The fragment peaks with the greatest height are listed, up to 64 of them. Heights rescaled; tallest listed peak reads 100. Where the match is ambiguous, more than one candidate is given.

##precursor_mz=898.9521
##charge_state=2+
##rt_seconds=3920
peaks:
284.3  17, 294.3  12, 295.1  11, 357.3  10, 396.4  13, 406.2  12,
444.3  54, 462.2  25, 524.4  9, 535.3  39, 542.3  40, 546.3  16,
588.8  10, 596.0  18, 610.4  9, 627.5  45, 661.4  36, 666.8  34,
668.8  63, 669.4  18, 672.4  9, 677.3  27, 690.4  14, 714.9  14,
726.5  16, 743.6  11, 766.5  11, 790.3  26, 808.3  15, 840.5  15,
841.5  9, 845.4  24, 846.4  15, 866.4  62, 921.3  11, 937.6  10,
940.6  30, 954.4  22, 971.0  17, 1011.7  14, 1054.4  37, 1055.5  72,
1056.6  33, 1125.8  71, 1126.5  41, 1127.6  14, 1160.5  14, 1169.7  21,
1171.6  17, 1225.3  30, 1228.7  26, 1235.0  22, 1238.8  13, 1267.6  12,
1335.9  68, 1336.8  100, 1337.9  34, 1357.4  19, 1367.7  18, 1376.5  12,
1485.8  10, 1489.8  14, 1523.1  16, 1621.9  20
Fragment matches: y2 (294.3); y4 (535.3); y7 (940.6); y8 (1054.4); y9 (1125.8); y10 (1238.8); y11 (1335.9); y11++ (668.8); b4 (462.2); b6 (672.4); b7 (743.6); b4-H2O (444.3); b5-NH3 (542.3); b7-NH3 (726.5); b8-NH3 (840.5); b9-NH3 (954.4); b13-H2O (1485.8); b8-NH3 isotope (841.5)
Peptide: QFGEPLANNQYLQFK (0.99)
Elemental formula: C83H121N21O24
Theoretical neutral mass: 1795.8893 Da
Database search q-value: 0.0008
Source protein: Isobutyryl-CoA dehydrogenase, mitochondrial (ACAD8, A0A8D1AWR9)
Observed mass: 1795.890 Da

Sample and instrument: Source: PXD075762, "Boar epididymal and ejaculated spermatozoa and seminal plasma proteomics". Sample species: Sus scrofa domesticus. Sample conditions: strain: Pietrain; material: epididymal spermatozoa; health: mature fertile; fraction: gel band 18; extract: SDS extraction, SDS-PAGE in-gel tryptic digest. Cleavage enzyme: trypsin. Instrument: LTQ Orbitrap Velos (fragmentation by CID). Low-resolution MS/MS; allow 0.5 m/z on fragment masses.